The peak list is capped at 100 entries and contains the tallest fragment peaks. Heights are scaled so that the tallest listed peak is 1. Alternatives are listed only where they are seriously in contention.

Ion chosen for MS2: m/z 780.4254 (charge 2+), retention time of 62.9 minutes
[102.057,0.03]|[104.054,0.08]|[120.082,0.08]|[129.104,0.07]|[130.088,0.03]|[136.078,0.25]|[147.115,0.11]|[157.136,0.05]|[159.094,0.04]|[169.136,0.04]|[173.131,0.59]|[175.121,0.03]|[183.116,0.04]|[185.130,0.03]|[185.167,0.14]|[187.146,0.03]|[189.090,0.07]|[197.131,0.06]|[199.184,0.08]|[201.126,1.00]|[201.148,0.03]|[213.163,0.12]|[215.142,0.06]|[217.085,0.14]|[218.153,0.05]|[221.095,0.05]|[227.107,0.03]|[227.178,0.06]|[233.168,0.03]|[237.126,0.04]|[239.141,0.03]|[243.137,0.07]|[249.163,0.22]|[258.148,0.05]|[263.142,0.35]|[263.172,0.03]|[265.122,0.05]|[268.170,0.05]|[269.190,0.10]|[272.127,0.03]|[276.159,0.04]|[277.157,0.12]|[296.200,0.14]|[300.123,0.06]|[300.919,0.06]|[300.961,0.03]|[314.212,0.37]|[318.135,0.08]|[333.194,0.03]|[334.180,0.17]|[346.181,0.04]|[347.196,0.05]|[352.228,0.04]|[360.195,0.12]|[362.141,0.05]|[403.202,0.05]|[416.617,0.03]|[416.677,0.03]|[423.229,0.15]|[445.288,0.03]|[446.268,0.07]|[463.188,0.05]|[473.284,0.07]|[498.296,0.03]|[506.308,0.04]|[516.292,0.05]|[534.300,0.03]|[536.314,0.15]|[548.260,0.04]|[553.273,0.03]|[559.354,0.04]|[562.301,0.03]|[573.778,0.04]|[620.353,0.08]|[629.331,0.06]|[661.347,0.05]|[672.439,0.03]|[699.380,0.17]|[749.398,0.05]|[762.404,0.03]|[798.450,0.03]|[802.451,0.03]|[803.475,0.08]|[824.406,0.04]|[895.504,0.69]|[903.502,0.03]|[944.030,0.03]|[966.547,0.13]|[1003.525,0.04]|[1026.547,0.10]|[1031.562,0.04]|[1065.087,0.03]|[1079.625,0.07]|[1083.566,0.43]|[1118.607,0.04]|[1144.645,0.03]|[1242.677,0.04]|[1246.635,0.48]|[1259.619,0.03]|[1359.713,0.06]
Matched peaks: {"147.115": "y(1) +K", "276.159": "y(2) +E", "423.229": "y(3) +F", "536.314": "y(4) +L", "699.380": "y(5) +Y", "798.450": "y(6) +V", "895.504": "y(7) +P", "1026.547": "y(8) +M", "1083.566": "y(9) +G", "1246.635": "y(10) +Y", "1359.713": "y(11) +I", "201.126": "b(2) +SL", "314.212": "b(3) +I", "534.300": "b(5) +YG", "129.104": "y(1)-H2O", "130.088": "y(1)-NH3", "258.148": "y(2)-H2O", "183.116": "b(2)-H2O", "296.200": "b(3)-H2O", "516.292": "b(5)-H2O", "173.131": "a(2)", "169.136": "int PV-CO", "197.131": "int PV", "199.184": "int LI-CO", "221.095": "int YG", "227.178": "int LI", "249.163": "int IY-CO", "263.142": "int VY", "277.157": "int IY", "334.180": "int IYG", "360.195": "int PVY", "473.284": "int PVYL", "553.273": "int YLFE", "620.353": "int PVYLF", "749.398": "int PVYLFE", "102.057": "imm E", "104.054": "imm M", "120.082": "imm F", "136.078": "imm Y"}
ID: SLIYGMPVYLFEK [0.99]
PTMs: none
Chemical formula: C76H114N14O19S
Theoretical neutral mass: 1558.8105 Da
Precursor error: +16.5 ppm
Intensity explained: 69%
Bonds covered: 11 of 12
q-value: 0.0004
Species: Carnobacterium maltaromaticum
Residues the ladder does not order: S1-L2

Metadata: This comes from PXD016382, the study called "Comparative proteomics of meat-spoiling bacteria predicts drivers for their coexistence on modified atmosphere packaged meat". Sample conditions: material: bacterial cells; medium: meat simulation medium; time: exponential growth phase. Proteolysis was carried out with trypsin. Spectra from Q Exactive HF-X, fragmentation method HCD.